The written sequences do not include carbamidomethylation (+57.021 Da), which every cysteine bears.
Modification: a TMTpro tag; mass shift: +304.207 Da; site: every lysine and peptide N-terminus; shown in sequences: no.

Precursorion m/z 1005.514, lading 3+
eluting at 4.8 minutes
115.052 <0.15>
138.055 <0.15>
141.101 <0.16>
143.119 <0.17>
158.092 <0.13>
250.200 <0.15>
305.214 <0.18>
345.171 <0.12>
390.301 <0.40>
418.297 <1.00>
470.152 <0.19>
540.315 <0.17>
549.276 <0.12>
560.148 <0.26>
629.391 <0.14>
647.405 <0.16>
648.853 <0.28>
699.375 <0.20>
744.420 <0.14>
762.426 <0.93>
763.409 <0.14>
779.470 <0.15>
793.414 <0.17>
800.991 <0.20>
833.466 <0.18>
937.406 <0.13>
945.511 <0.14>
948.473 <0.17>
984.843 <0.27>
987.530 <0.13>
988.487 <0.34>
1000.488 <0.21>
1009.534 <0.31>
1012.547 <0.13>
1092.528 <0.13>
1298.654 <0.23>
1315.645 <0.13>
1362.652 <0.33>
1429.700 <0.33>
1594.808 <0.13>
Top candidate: NNDKTDTGMPATGSAGTQEELLR 60%; other 40%
Measured neutral mass: 3013.520 Da
Assignments:
945.511	y8
1429.700	y14
1298.654	y22^2
648.853	b6^2
699.375	b7^2
793.414	b9^2
158.092	y1-NH3
1315.645	y13-NH3
305.214	cleaved tag

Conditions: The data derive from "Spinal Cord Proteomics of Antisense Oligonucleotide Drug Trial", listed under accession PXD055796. The sample under study is from Homo sapiens. The sample: run type: fraction series; material: spinal cord tissue; extract: high-pH reversed-phase peptide fraction; fraction: 60. Protease for the digest: trypsin. Data were collected with HCD fragmentation on Orbitrap Astral.